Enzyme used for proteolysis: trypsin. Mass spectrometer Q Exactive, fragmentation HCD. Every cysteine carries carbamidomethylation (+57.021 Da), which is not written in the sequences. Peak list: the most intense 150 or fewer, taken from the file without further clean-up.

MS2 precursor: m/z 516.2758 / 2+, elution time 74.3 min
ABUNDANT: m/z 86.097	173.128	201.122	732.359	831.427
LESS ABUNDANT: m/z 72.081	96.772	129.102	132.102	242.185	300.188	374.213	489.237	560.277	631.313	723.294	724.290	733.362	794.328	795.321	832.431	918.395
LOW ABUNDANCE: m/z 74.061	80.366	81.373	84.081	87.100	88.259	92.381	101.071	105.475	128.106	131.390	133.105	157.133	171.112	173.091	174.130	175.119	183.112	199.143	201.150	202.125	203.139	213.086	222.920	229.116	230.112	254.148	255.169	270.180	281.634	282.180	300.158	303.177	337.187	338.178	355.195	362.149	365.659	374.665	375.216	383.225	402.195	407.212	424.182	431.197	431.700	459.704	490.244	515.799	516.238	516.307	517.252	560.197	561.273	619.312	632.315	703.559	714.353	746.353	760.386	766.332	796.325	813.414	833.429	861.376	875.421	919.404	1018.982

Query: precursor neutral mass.
The neutral mass is 1030.537 Da, from (m/z − 1.00728) × 2.

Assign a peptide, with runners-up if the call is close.
TVVTAADAAGR (very strong, 99%)

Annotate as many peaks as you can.
72.081 V immonium, 74.061 a1, 173.091 internal TA, 173.128 a2, 174.130 a2 iso1, 175.119 y1, 183.112 b2-H2O, 199.143 internal VV, 201.122 b2, 202.125 b2 iso1, 282.180 b3-H2O, 300.188 b3, 303.177 y3, 374.213 y4, 375.216 y4 iso1, 383.225 b4-H2O, 407.212 y9-H2O^2+, 489.237 y5, 490.244 y5 iso1, 560.277 y6, 631.313 y7, 632.315 y7 iso1, 714.353 y8-H2O, 732.359 y8, 733.362 y8 iso1, 813.414 y9-H2O, 831.427 y9, 832.431 y9 iso1, 833.429 y9 iso2

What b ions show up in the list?
b2 and b3.

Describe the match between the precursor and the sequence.
Against the calculated m/z of 516.2776, the error is -3.6 ppm.

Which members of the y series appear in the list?
y1, y3, y4, y5, y6, y7, y8 and y9.

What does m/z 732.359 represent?
m/z 732.359 is labelled y8, which refers to the last 8 residues (TAADAAGR), charge 1+.